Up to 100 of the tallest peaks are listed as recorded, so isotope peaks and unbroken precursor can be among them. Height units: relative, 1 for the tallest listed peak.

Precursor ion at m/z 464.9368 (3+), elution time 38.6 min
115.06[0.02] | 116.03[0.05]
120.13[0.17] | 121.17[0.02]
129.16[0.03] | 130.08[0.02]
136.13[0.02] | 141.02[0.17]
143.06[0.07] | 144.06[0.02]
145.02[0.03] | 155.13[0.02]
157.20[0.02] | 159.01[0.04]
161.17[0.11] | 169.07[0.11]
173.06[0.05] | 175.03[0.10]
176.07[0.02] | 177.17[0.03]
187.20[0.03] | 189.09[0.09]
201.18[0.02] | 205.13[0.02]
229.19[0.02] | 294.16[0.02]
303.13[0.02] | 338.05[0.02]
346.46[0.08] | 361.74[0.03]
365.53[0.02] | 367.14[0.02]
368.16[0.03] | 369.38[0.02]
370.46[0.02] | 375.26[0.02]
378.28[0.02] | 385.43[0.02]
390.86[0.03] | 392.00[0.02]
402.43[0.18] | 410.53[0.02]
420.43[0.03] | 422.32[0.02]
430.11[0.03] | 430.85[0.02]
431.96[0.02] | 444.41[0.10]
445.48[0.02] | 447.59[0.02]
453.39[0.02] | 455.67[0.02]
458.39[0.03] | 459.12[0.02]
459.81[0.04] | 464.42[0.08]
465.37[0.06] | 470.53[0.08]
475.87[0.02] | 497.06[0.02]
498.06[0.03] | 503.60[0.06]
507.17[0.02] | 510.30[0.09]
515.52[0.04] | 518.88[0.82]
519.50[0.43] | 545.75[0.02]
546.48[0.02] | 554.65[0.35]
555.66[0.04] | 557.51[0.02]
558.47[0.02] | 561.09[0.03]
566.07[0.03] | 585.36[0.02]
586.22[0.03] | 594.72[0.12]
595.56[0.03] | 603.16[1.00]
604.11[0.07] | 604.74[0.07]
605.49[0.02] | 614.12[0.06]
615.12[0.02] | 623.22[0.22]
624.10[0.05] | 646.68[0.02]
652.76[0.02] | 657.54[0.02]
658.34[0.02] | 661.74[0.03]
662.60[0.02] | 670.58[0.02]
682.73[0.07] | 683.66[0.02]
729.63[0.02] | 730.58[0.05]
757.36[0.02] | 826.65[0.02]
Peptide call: TSPAPTRPSLPLR
Confidence: 99%
Alternatives: nothing close
Calculated mass: 1391.7885 Da
Precursor error: +0.1 ppm
Explained intensity: 43%
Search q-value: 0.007
Protein match: Probable septum site-determining protein MinC (minC, A0AAX3WMT2)
Protein's organism: Methylorubrum extorquens
Fragment matches: 161.17 [a(2)], 175.03 [y(1)], 189.09 [b(2)], 346.46 [y(9)+++], 402.43 [y(11)+++], 510.30 [y(9)-NH3++ or y(9)-H2O++], 518.88 [y(9)++], 554.65 [y(10)++], 603.16 [y(11)++]

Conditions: Sample: Methylorubrum extorquens PA1. The study examines how rare-earth elements such as La3+ regulate methanol dehydrogenases and other proteins in the phyllosphere bacterium Methylobacterium extorquens PA1. Proteomes of bacteria recovered from Arabidopsis thaliana leaves (in planta) were compared with those of bacteria grown on plates, and La3+-regulated proteins were identified in defined media. Conditions of this sample: strain: PA1; material: bacterial cells. The proteins underwent trypsin digestion. MS instrument: Orbitrap Fusion | fragmentation: HCD. The fragment scans are low resolution (about ±0.5 m/z).